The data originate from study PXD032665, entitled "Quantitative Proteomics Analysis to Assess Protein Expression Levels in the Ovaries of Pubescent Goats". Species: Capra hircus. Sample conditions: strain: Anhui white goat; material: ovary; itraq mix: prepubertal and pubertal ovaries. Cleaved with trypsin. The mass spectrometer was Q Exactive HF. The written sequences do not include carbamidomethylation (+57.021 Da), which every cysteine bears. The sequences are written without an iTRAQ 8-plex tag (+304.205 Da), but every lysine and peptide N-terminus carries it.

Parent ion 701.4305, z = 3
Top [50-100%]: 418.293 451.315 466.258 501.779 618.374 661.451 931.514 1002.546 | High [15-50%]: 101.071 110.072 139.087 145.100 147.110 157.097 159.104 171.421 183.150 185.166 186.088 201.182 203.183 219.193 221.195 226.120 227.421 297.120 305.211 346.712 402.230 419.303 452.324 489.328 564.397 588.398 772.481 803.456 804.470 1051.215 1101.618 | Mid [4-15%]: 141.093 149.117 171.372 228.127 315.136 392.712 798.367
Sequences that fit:
1. LAEGQQAVVLQPLK, 0.99
Modified residues: only the fixed ones; Formula: C81[13C]14H164N24[15N]2O26; Monoisotopic mass: 2101.2720 Da; Error: -1.1 ppm; Explained intensity: 49%; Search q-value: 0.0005
Peak annotations: 451.315 is y1; 564.397 is y2; 661.451 is y3; 418.293 is b1; 489.328 is b2; 618.374 is b3; 803.456 is b5; 931.514 is b6; 1002.546 is b7; 1101.618 is b8; 772.481 is y4-NH3; 186.088 is int. GQ; 101.071 is immonium Q; 305.211 is whole tag